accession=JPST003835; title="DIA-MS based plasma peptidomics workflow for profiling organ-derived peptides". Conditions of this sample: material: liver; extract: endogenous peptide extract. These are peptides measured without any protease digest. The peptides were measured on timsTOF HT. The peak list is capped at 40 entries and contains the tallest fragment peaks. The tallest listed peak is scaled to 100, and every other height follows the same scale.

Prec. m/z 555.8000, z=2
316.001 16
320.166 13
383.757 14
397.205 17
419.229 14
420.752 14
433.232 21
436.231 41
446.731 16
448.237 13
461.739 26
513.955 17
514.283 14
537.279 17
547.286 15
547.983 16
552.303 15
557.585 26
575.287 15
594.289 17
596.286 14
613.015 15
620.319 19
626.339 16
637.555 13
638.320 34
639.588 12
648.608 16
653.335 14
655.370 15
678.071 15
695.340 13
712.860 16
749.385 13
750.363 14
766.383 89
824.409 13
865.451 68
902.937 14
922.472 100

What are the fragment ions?
436.23 (b4), 537.28 (b5 +T), 638.32 (b6 +T), 766.38 (b7 +Q), 865.45 (b8 +V), 433.23 (b8^2), 922.47 (b9 +G), 461.74 (b9^2), 620.32 (b6-H2O), 547.29 (precursor-NH3^2)

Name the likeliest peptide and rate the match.
AVHQTTQVGLG - confident

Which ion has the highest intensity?
mz=922.472; ion=b9; description=the first 9 residues (AVHQTTQVG), charge 1+

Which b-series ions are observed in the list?
b4, b5, b6, b7, b8 and b9.

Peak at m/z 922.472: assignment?
The peak at m/z 922.472 is assigned to b9, which represents the first 9 residues (AVHQTTQVG), charge 1+.

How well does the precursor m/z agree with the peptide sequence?
Error in ppm: +2.3 (calculated m/z 555.7987).